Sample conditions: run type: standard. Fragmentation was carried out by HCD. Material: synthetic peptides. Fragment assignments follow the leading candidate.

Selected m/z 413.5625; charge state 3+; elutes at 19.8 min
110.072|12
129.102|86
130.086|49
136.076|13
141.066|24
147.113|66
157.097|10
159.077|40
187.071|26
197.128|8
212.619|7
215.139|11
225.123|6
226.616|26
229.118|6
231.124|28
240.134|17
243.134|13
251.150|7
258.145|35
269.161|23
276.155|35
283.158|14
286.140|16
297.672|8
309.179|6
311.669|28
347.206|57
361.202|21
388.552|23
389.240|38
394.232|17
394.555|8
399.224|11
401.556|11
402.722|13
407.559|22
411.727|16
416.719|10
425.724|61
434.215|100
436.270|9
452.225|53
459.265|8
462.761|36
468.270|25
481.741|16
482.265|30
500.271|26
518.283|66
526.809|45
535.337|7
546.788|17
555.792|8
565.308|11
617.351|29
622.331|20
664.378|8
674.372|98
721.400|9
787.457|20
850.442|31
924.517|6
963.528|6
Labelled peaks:
110.072,immonium H
129.102,y1-H2O
130.086,y1-NH3
147.113,y1
157.097,internal GV
159.077,a2
187.071,b2
215.139,internal EI-CO
225.123,internal EI-H2O
226.616,b4²⁺
229.118,internal VE
243.134,internal EI
251.150,internal HL
258.145,y2-H2O
276.155,y2
283.158,b5²⁺
286.140,internal GVE
309.179,y5²⁺
311.669,b6²⁺
361.202,b7²⁺
389.240,y3
394.232,y7²⁺
394.555,y10³⁺
399.224,internal LGVE
407.559,precursor-H2O³⁺
416.719,b8-H2O²⁺
425.724,b8²⁺
434.215,b4-H2O
436.270,internal KHLG
452.225,b4
462.761,y8²⁺
482.265,b9²⁺
500.271,y4-H2O
518.283,y4
526.809,y9²⁺
546.788,b10²⁺
565.308,b5
617.351,y5
622.331,b6
674.372,y6
721.400,b7
787.457,y7
850.442,b8
924.517,y8
963.528,b9
Suggested sequence: GEKHLGVEIEK
Conf.: 0.99
Elemental formula: C54H91N15O18
Bond coverage: 10 of 10
Neutral mass: 1237.666 Da
Order taken from the database: none